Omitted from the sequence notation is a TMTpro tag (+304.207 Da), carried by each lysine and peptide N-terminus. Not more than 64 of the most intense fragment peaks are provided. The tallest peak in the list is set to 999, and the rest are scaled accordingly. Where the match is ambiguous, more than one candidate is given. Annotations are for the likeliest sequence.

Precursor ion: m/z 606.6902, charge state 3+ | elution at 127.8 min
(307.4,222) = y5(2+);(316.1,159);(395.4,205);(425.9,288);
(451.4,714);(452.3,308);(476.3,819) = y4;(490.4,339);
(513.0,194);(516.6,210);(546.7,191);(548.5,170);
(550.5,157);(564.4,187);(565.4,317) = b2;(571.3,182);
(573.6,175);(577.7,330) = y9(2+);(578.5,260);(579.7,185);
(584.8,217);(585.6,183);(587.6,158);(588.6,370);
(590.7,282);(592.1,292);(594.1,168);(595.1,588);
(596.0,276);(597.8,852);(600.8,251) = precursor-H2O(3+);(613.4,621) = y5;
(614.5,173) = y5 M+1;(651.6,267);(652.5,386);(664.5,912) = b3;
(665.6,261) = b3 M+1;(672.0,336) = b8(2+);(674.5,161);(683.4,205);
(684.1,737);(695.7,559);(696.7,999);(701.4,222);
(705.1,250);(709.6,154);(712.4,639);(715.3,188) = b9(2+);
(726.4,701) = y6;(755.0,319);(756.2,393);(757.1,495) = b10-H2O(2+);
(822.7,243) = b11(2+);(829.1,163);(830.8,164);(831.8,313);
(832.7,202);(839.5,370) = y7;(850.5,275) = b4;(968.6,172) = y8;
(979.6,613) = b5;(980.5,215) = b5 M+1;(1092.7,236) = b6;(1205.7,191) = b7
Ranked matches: {"LFVWEILHSTIR": "high, 98%"}
Modifications: only the fixed ones; Formula: C81[13C]7H137N19[15N]2O20; Monoisotopic mass: 1817.0524 Da; Precursor mass error: -2.0 ppm; Explained intensity: 37%; Bonds covered: 9 of 11; Protein match: Nuclear cap-binding protein subunit 1 (NCBP1, Q09161); Protein positions: 635-646; Species: Homo sapiens

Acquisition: Species of origin: Homo sapiens. Trypsin digestion with RapiGest, TMTpro 16plex labelling, C18 SPE, Accucore150 column 180 min gradient, Orbitrap Fusion Lumos, MS3 TMT with real-time search. Conditions of this sample: strain: HEK293T; material: cultured cells; extract: AHA-labelled newly synthesized proteins, streptavidin enrichment. The protease used was trypsin. The measurements used Orbitrap Fusion Lumos as the mass spectrometer and CID for fragmentation. MS2 resolution: low (0.5 m/z tolerance).